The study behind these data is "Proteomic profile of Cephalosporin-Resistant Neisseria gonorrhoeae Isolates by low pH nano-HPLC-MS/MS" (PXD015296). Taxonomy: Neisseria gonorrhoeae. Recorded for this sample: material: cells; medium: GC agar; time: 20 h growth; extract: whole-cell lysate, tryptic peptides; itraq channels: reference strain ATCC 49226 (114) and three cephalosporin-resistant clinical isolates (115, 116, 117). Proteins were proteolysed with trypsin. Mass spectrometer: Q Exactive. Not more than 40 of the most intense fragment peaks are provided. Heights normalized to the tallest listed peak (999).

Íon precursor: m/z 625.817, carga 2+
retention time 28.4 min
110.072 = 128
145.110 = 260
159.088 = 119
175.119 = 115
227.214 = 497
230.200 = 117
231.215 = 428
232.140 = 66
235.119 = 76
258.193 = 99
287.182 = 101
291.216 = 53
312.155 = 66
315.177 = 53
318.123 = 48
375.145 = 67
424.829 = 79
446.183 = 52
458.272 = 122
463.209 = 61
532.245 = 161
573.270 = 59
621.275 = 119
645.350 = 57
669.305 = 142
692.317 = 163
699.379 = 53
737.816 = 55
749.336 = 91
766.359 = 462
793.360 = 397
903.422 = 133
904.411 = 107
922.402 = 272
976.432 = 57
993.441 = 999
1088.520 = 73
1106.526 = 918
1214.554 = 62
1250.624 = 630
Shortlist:
* (+144.10)-IAETASAAGC(+57.02)R 0.99
Chemical formula: C47[13C]3H87N16[15N]O18S | Cleavages seen: 7 of 10 | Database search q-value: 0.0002 | Source protein: Imidazoleglycerol-phosphate dehydratase (hisB, Q5F7D6) | Taxon: Neisseria gonorrhoeae | Measured neutral mass: 1249.619 Da | Order not shown by the fragments: S6-A7, A8-C10
Annotation:
110.072 = 128 <?>
145.110 = 260 <tag ion>
159.088 = 119 <?>
175.119 = 115 <y1>
227.214 = 497 <?>
230.200 = 117 <a1>
231.215 = 428 <?>
232.140 = 66 <?>
235.119 = 76 <?>
258.193 = 99 <b1>
287.182 = 101 <?>
291.216 = 53 <?>
312.155 = 66 <?>
315.177 = 53 <?>
318.123 = 48 <y2-NH3>
375.145 = 67 <y3-NH3>
424.829 = 79 <?>
446.183 = 52 <y4-NH3>
458.272 = 122 <b3>
463.209 = 61 <y4>
532.245 = 161 <?>
573.270 = 59 <?>
621.275 = 119 <y6>
645.350 = 57 <?>
669.305 = 142 <?>
692.317 = 163 <y7>
699.379 = 53 <b6-H2O>
737.816 = 55 <?>
749.336 = 91 <?>
766.359 = 462 <?>
793.360 = 397 <y8>
903.422 = 133 <?>
904.411 = 107 <?>
922.402 = 272 <y9>
976.432 = 57 <?>
993.441 = 999 <y10>
1088.520 = 73 <?>
1106.526 = 918 <?>
1214.554 = 62 <?>
1250.624 = 630 <p>